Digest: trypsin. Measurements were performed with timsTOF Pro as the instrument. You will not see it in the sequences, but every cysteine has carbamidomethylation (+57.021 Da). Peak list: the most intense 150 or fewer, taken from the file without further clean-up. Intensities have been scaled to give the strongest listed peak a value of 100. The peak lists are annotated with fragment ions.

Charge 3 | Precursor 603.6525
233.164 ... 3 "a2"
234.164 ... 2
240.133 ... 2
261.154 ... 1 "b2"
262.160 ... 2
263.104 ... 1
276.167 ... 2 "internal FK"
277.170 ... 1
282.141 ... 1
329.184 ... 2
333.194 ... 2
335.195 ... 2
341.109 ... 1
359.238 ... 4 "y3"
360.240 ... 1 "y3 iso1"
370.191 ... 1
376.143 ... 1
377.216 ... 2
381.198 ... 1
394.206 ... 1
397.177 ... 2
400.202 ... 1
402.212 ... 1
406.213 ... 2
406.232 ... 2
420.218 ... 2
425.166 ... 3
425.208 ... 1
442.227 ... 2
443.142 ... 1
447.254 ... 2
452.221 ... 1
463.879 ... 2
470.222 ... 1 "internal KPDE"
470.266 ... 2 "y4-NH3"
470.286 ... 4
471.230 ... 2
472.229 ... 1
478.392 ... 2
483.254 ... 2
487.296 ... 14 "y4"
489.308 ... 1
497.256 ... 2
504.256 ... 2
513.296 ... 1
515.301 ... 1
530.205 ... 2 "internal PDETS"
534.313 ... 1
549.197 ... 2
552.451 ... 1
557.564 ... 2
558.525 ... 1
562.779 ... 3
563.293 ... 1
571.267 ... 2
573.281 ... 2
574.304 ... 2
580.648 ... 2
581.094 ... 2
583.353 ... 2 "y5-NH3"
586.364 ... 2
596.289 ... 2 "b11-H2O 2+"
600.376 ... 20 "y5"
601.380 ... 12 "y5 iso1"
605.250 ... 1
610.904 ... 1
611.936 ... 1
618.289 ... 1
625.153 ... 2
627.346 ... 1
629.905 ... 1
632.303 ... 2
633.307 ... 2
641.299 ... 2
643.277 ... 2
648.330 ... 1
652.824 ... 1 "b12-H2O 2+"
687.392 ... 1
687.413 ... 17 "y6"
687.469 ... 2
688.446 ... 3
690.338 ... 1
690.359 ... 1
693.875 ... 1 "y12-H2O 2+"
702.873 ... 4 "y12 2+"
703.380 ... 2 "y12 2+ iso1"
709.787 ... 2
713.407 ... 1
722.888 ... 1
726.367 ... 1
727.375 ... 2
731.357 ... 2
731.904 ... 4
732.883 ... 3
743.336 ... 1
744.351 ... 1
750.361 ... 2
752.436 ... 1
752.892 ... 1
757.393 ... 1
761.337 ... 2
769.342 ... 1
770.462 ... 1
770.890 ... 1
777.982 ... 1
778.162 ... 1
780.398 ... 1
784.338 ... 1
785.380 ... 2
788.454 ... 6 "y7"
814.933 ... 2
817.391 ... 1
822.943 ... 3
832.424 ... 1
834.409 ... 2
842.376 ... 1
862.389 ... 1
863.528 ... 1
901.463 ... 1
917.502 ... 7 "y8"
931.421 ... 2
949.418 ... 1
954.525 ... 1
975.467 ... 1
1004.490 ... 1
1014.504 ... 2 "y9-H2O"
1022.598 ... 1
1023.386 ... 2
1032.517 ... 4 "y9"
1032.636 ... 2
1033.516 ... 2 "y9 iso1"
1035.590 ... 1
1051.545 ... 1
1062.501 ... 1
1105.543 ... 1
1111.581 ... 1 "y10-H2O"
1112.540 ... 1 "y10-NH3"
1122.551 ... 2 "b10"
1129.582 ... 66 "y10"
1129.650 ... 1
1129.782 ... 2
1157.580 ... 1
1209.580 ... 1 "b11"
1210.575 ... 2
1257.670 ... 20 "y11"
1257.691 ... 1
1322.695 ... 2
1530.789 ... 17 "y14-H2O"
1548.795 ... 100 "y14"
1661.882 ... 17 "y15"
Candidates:
  FLSGFKPDETSLQALR (99%)
Elemental formula: C82H129N21O25
Monoisotopic mass: 1807.9468 Da
Mass error: -6.2 ppm
Explained intensity: 64%
Bonds covered: 12 of 15
Residues whose order the peaks leave open: S3-G4, A14-R16